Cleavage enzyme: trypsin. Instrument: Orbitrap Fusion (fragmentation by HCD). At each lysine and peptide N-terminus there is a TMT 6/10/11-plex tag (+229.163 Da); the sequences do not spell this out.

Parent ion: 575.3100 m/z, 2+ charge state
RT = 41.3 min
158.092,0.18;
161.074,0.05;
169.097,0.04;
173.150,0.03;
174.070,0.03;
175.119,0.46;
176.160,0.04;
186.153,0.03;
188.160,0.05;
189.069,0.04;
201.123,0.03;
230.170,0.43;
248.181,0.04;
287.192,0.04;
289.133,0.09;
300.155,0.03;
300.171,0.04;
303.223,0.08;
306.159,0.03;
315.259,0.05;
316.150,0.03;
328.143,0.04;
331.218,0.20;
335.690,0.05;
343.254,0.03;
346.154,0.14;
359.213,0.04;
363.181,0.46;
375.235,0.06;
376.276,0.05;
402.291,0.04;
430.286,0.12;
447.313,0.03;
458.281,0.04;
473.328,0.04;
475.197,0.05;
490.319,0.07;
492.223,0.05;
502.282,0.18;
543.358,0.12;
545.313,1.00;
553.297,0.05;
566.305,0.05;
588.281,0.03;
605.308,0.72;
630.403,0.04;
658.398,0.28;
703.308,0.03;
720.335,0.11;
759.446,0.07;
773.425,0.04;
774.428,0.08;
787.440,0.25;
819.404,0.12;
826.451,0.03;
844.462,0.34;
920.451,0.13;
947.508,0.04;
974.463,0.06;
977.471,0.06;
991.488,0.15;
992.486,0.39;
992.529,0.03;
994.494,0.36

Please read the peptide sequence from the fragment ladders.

The precursor sits at m/z 575.3100 with charge 2+, so the neutral mass is 1148.605 Da.

y series, reading in from the C-terminus, initial value water plus a proton (19.018):
y1 175.119: +156.101 = R
y2 306.159: +131.040 = M
y3 363.181: +57.022 = G
y4 492.223: +129.042 = E
y5 605.308: +113.085 = L/I
y6 720.335: +115.027 = D
y7 819.404: +99.069 = V
From the last y ion to the intact peptide (MH+): 330.21 = T with the terminal +229.16

Here is the b series, read from the N-terminus and starting from a proton (1.007):
b1 331.218: +330.211 = T with the terminal +229.16
b2 430.286: +99.068 = V
b3 545.313: +115.027 = D
b4 658.398: +113.085 = L/I
b5 787.440: +129.042 = E
b6 844.462: +57.022 = G
Difference between MH+ less water and the last b ion: 287.14 = a gap (could be M + R, or T + W, in either order)

The peptide TVDIEGMR is the match, with a theoretical mass of 1148.606 Da. The ladders do not distinguish L from I.

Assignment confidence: almost certain
Matched peaks:
m/z 158.092: y1-17
m/z 161.074: GM-28 internal
m/z 175.119: y1
m/z 189.069: GM internal
m/z 230.170: tag ion
m/z 289.133: y2-17
m/z 300.155: IEG internal
m/z 303.223: a1
m/z 306.159: y2
m/z 331.218: b1
m/z 346.154: y3-17
m/z 363.181: y3
m/z 402.291: a2
m/z 430.286: b2
m/z 475.197: y4-17
m/z 492.223: y4
m/z 545.313: b3
m/z 566.305: parent-18^2
m/z 588.281: y5-17
m/z 605.308: y5
m/z 630.403: a4
m/z 658.398: b4
m/z 703.308: y6-17
m/z 720.335: y6
m/z 759.446: a5
m/z 787.440: b5
m/z 819.404: y7
m/z 826.451: b6-18
m/z 844.462: b6